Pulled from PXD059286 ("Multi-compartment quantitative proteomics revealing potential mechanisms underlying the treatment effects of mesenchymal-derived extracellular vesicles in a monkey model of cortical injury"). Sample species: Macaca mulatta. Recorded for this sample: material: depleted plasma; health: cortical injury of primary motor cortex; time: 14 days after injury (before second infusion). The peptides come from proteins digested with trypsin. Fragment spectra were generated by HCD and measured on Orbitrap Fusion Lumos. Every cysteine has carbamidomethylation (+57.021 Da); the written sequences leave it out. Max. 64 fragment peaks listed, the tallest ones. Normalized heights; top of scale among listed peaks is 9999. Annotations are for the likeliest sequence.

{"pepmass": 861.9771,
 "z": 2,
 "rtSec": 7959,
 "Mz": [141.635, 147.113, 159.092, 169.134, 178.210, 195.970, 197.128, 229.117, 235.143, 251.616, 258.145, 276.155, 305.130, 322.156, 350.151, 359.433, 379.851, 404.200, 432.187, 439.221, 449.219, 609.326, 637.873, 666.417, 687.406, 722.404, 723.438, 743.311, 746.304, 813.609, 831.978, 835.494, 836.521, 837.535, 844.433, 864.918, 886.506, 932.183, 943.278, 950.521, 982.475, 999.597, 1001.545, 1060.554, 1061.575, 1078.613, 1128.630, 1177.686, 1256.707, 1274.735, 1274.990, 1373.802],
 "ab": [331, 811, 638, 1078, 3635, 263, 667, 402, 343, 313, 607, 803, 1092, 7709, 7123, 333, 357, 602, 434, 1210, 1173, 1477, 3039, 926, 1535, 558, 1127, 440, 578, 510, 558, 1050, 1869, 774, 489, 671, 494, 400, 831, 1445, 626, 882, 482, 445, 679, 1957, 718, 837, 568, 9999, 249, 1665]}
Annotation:
147.113 → y1
276.155 → y2
439.221 → y3
609.326 → y5
722.404 → y6
835.494 → y7
950.521 → y8
1078.613 → y9
1177.686 → y10
1274.735 → y11
637.873 → y11²⁺
1373.802 → y12
687.406 → y12²⁺
350.151 → b2
449.219 → b3
1001.545 → b8
258.145 → y2-H2O
322.156 → a2
169.134 → int(VP-CO)
197.128 → int(VP)
229.117 → int(DL)
666.417 → int(PVKDLL)
159.092 → imm W
Rank 1: WYVPVKDLLGIYEK
Probability: 99%
Modified residues: none; Formula: C85H127N17O21; Monoisotopic mass: 1721.9392 Da; Share of listed intensity explained: 70%; Bond coverage: 11 of 13; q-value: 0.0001; Order not fixed by the main ion series: W1-Y2, G10-I11